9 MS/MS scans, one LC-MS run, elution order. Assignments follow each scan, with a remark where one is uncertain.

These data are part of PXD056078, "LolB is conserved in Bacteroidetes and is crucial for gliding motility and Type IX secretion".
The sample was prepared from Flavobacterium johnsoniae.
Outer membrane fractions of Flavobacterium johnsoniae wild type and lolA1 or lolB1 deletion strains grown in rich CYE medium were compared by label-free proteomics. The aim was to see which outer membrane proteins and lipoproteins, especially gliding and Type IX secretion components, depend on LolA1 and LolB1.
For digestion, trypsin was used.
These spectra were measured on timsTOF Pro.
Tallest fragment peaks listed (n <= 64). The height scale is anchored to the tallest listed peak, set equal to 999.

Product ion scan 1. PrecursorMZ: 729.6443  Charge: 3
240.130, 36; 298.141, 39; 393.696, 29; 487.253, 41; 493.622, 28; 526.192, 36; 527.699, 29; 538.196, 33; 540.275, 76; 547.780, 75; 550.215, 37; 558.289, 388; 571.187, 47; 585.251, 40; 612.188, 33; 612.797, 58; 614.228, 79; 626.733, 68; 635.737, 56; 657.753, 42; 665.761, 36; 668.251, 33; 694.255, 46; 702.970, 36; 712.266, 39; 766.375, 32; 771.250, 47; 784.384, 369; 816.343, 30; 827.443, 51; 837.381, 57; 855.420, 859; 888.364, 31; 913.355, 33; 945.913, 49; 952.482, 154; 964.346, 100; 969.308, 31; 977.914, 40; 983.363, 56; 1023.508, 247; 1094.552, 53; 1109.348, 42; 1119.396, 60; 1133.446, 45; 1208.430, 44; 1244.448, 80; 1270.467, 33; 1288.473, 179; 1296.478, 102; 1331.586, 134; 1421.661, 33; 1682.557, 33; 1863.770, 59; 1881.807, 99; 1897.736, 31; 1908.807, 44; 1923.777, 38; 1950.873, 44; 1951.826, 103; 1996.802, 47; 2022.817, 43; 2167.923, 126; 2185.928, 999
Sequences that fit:
#1 KAEGTAPEAPAAESESTTEASE + an aluminium ion in place of three protons (+23.958 Da) (site open) [low]
Fragment annotation:
964.346 → y9
487.253 → b5
558.289 → b6
784.384 → b8
855.420 → b9
952.482 → b10
1023.508 → b11
1094.552 → b12
547.780 → b12^2
1881.807 → b19
540.275 → b6-18
766.375 → b8-18
1421.661 → b15-18
1863.770 → b19-18
2022.817 → b21-17
298.141 → APE internal
585.251 → PAAESE internal

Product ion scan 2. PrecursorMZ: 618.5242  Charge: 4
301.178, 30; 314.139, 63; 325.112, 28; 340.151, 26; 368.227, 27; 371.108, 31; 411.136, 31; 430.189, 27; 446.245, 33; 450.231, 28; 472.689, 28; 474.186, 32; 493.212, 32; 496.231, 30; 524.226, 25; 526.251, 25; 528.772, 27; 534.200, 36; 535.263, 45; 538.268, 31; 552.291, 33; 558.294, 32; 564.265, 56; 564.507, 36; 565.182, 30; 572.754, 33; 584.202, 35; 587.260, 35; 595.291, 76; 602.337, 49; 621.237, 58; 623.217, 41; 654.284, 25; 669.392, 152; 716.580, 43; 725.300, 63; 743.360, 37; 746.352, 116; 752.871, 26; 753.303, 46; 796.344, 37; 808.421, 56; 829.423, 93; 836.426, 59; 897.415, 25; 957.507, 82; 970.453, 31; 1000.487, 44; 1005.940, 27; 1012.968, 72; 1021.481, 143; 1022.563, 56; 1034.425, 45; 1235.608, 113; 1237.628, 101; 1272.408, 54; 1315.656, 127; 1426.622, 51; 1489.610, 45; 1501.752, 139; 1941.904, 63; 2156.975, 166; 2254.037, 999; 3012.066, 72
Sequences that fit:
#1 GC(+57.02)PDT(-18.01)DGDGIADKDDKC(+57.02)PTVAGPK [very low]
#2 GC(+57.02)PDTD(-18.01)GDGIADKDDKC(+57.02)PTVAGPK [very low]
#3 GC(+57.02)PDTDGD(-18.01)GIADKDDKC(+57.02)PTVAGPK [very low]
The site of the modification is ambiguous.
Fragment annotation for the leading candidate:
669.392 → y7
829.423 → y8
957.507 → y9
1315.656 → y12
1501.752 → y14
836.426 → y16^2
1021.481 → y20^2
2156.975 → y21
2254.037 → y22
564.265 → y22^4
1941.904 → y19-17
1012.968 → y20-17^2
474.186 → DKDD internal

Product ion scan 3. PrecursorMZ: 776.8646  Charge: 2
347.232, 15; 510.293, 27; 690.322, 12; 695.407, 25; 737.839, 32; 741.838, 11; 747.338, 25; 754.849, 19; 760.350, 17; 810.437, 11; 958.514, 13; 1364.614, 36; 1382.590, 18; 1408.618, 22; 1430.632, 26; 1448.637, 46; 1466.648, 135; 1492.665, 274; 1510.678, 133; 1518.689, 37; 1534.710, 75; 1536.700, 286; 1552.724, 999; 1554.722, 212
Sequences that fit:
#1 AGTQTDFDGKYSIK with a sodium ion in place of a proton (+21.982 Da); the site is not settled [low]
Fragment annotation:
347.232 → y3
510.293 → y4
695.407 → y6
810.437 → y7
1552.724 → precursor

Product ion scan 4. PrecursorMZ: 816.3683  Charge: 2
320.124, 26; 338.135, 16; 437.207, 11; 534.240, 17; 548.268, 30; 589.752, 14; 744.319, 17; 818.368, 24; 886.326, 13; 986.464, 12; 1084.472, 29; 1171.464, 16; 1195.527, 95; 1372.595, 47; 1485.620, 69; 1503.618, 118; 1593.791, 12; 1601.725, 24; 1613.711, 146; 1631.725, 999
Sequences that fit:
#1 SSYVPLVANDSAENK and a potassium ion in place of a proton (+37.956 Da), position not fixed by the fragments [low]
Fragment annotation:
548.268 → y5
886.326 → y8
1195.527 → y11
338.135 → b3
437.207 → b4
1084.472 → b10
1485.620 → b14
589.752 → y11-17^2
320.124 → b3-18
1631.725 → precursor

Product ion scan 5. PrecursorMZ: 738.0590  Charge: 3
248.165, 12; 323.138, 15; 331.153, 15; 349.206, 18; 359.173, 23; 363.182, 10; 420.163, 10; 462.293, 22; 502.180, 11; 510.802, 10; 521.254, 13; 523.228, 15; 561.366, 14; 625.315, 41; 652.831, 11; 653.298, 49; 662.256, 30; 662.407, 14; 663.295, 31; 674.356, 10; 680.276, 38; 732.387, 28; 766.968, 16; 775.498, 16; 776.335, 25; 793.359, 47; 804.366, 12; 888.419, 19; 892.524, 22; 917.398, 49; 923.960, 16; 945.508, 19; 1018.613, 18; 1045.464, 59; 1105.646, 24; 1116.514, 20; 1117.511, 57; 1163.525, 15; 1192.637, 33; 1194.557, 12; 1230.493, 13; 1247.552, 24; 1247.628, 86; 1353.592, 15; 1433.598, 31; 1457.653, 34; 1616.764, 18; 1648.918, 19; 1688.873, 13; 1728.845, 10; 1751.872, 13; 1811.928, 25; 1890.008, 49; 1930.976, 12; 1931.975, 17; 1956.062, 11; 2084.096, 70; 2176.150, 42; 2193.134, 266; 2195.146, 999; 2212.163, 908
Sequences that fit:
#1 QH(+57.02)NQDLINSSKDLTVLTTK [very low]
#2 (+57.02)-QHNQDLINSSKDLTVLTTK [very low]
The site of the modification is ambiguous.
Fragment annotation for the leading candidate:
248.165 → y2
349.206 → y3
462.293 → y4
561.366 → y5
662.407 → y6
775.498 → y7
1018.613 → y9
1105.646 → y10
1890.008 → y17
945.508 → y17^2
2084.096 → y18
680.276 → b5
793.359 → b6
1194.557 → b10
420.163 → b3-17
662.256 → b5-18
776.335 → b6-17
888.419 → b7-18
652.831 → b11-18^2
923.960 → b16-17^2
732.387 → precursor-17^3
2212.163 → precursor

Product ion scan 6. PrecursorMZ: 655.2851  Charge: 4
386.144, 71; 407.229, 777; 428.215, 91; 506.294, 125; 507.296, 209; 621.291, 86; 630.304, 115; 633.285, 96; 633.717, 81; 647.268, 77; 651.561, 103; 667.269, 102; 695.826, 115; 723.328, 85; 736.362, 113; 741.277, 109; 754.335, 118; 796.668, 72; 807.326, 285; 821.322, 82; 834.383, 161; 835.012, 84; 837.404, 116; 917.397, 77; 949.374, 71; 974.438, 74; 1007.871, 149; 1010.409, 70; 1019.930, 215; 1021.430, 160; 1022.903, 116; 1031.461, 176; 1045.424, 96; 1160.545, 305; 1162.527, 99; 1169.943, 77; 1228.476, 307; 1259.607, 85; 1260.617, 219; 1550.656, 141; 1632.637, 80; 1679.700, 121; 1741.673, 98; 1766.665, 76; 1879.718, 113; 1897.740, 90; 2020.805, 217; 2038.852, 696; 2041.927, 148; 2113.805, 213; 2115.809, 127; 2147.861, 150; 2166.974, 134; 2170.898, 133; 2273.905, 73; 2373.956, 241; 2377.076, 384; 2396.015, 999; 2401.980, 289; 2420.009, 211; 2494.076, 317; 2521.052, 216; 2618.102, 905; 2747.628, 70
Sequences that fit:
#1 VVNDKPDFEC(+57.02)MVEGHTDDVPYK with an aluminium ion in place of three protons (+23.958 Da) (unlocalised) [fairly high]
Fragment annotation:
407.229 → y3
506.294 → y4
736.362 → y6
837.404 → y7
1031.461 → y9
1160.545 → y10
1259.607 → y11
630.304 → y11^2
695.826 → y12^2
1550.656 → y13
1679.700 → y14
2038.852 → y17
1019.930 → y17^2
2166.974 → y18
2420.009 → y20
807.326 → y20^3
1228.476 → b10
621.291 → y11-18^2
2020.805 → y17-18
2401.980 → y20-18
2618.102 → precursor

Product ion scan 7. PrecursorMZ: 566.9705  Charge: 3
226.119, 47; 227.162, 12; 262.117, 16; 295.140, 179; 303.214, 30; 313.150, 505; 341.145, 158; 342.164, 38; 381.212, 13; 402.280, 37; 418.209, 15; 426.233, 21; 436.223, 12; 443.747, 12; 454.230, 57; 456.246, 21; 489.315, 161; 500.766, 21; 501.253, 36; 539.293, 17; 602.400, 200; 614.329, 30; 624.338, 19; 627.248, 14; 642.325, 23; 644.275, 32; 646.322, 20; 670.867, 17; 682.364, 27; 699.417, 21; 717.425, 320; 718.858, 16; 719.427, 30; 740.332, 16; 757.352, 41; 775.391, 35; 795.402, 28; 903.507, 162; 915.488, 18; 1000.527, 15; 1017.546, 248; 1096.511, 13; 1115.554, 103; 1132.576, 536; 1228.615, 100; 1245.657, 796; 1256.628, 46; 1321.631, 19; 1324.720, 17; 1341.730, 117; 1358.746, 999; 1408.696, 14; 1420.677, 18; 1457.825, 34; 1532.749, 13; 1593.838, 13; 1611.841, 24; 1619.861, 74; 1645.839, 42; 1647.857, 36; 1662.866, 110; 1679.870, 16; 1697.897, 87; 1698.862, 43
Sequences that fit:
#1 SN(-17.03)GVILDNWDLSVKR [medium]
Fragment annotation:
303.214 → y2
402.280 → y3
489.315 → y4
602.400 → y5
717.425 → y6
903.507 → y7
1017.546 → y8
1132.576 → y9
1245.657 → y10
1358.746 → y11
1457.825 → y12
1611.841 → y14
341.145 → b4
454.230 → b5
699.417 → y6-18
443.747 → y7-17^2
1000.527 → y8-17
500.766 → y8-17^2
1115.554 → y9-17
614.329 → y10-18^2
1341.730 → y11-17
670.867 → y11-18^2
1593.838 → y14-18
436.223 → b5-18
313.150 → a4
426.233 → a5
456.246 → ILDN internal

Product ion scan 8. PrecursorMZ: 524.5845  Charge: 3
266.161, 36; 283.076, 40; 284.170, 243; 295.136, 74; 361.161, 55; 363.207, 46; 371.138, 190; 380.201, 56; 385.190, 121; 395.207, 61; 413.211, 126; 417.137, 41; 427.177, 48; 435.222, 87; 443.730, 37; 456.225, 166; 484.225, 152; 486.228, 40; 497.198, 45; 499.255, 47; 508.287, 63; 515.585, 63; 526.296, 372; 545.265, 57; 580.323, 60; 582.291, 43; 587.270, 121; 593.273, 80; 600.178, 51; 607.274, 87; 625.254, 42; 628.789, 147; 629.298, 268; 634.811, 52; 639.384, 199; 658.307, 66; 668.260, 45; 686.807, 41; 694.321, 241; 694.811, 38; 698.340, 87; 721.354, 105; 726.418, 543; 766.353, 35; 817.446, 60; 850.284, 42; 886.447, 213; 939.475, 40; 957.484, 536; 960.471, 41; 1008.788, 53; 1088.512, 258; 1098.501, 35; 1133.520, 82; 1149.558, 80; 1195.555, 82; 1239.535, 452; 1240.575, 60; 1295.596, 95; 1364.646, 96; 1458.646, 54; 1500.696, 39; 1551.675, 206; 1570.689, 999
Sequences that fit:
#1 AMLAN(-17.03)MAC(+57.02)SLIEHK [medium]
Fragment annotation:
284.170 → y2
413.211 → y3
526.296 → y4
639.384 → y5
726.418 → y6
886.447 → y7
443.730 → y7^2
957.484 → y8
1088.512 → y9
593.273 → y10^2
628.789 → y11^2
1500.696 → y13
484.225 → b5
266.161 → y2-18
395.207 → y3-18
508.287 → y4-18
939.475 → y8-18
1239.535 → y11-17
456.225 → a5
371.138 → AN(-17.03)MA internal

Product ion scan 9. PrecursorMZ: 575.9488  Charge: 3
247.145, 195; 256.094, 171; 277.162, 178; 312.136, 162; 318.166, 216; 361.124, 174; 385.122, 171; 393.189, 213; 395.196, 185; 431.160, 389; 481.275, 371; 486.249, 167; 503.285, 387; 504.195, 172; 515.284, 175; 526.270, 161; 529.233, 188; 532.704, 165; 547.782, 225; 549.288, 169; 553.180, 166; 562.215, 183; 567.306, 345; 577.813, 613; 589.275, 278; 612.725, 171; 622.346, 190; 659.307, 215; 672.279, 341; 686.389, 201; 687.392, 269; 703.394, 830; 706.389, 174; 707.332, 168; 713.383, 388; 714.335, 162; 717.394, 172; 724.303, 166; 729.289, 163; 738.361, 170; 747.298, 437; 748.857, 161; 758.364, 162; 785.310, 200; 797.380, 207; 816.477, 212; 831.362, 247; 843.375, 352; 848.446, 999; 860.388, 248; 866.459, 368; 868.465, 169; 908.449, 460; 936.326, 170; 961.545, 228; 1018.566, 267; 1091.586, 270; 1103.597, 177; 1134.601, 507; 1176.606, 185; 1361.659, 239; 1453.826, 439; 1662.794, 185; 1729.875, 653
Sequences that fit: unidentified